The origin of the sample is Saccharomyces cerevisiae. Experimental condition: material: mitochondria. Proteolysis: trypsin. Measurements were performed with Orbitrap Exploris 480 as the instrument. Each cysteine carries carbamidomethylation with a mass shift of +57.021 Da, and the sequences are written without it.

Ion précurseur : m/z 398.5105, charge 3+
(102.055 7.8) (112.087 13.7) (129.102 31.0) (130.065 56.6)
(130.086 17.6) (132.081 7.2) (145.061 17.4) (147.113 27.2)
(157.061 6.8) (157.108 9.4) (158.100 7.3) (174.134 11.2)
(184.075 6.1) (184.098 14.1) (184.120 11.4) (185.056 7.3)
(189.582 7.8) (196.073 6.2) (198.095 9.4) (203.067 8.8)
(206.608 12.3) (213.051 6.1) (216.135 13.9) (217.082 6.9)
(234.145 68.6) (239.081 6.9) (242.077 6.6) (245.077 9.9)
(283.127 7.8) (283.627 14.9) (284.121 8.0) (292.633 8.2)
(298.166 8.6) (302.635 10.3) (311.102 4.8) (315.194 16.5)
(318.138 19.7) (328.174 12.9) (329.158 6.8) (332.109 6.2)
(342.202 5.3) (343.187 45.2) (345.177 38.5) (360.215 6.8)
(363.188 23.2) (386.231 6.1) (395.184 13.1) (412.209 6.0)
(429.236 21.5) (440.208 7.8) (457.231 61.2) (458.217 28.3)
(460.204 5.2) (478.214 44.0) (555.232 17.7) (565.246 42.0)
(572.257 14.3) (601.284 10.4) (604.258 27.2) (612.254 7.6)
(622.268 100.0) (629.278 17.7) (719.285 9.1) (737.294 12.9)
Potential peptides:
  RWNN[Deamidated]GSDESK - 95%
Mods: deamidation on N4 | Calculated mass: 1192.5109 Da | Precursor error: -1.0 ppm | Intensity explained: 70% | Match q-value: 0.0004 | Source protein: ATP synthase subunit alpha, mitochondrial (ATP1, P07251) | Taxon: Saccharomyces cerevisiae | Measured neutral mass: 1192.510 Da | Residues the ladder does not order: R1-W2
Fragment assignments:
(102.055 7.8)[imm. E] (112.087 13.7)[imm. R-17] (129.102 31.0)[y1-18] (130.065 56.6)[?]
(130.086 17.6)[y1-17] (132.081 7.2)[?] (145.061 17.4)[int. GS] (147.113 27.2)[y1]
(157.061 6.8)[?] (157.108 9.4)[?] (158.100 7.3)[?] (174.134 11.2)[?]
(184.075 6.1)[?] (184.098 14.1)[?] (184.120 11.4)[?] (185.056 7.3)[int. SD-18]
(189.582 7.8)[?] (196.073 6.2)[?] (198.095 9.4)[?] (203.067 8.8)[int. SD]
(206.608 12.3)[?] (213.051 6.1)[?] (216.135 13.9)[y2-18] (217.082 6.9)[int. ES]
(234.145 68.6)[y2] (239.081 6.9)[?] (242.077 6.6)[?] (245.077 9.9)[int. DE]
(283.127 7.8)[y5^2] (283.627 14.9)[?] (284.121 8.0)[?] (292.633 8.2)[?]
(298.166 8.6)[?] (302.635 10.3)[y6-18^2] (311.102 4.8)[?] (315.194 16.5)[a2]
(318.138 19.7)[?] (328.174 12.9)[?] (329.158 6.8)[?] (332.109 6.2)[int. SDE]
(342.202 5.3)[?] (343.187 45.2)[b2] (345.177 38.5)[y3-18] (360.215 6.8)[?]
(363.188 23.2)[y3] (386.231 6.1)[?] (395.184 13.1)[?] (412.209 6.0)[?]
(429.236 21.5)[a3] (440.208 7.8)[b3-17] (457.231 61.2)[b3] (458.217 28.3)[?]
(460.204 5.2)[y4-18] (478.214 44.0)[y4] (555.232 17.7)[b4-17] (565.246 42.0)[y5]
(572.257 14.3)[b4] (601.284 10.4)[a5] (604.258 27.2)[y6-18] (612.254 7.6)[b5-17]
(622.268 100.0)[y6] (629.278 17.7)[b5] (719.285 9.1)[y7-18] (737.294 12.9)[y7]